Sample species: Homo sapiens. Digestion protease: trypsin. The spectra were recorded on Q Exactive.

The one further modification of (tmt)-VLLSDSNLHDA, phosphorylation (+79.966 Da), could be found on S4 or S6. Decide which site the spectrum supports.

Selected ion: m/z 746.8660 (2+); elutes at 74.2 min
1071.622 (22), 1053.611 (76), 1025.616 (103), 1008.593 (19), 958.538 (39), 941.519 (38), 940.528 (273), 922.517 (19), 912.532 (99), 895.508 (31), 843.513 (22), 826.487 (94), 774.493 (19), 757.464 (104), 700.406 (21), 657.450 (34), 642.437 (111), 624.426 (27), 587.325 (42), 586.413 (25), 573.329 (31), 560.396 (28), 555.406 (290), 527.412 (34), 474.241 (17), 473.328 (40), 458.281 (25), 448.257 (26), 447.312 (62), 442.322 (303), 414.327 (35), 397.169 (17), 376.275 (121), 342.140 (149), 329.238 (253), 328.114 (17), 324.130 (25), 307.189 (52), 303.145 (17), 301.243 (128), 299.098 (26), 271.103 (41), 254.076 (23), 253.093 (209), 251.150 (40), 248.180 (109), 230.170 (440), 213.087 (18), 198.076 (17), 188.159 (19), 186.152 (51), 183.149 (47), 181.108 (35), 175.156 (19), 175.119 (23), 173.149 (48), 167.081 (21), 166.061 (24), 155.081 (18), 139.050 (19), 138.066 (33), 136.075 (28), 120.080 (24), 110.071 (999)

Site: S6. Peptide: (tmt)-VLLSDS(ph)NLHDA. When tested against b4 at 642.437 and b5 at 757.464, the placement at S6 holds and the placement at S4 does not.

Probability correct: 0.99
Explained peaks:
110.071 → H immonium
230.170 → cleaved tag
251.150 → internal-LH
253.093 → internal-HD
301.243 → a1
324.130 → y3-H2O
329.238 → b1
342.140 → y3
414.327 → a2
442.322 → b2
527.412 → a3
555.406 → b3
624.426 → b4-H2O
642.437 → b4
757.464 → b5
826.487 → b6-H3PO4
940.528 → b7-H3PO4
1053.611 → b8-H3PO4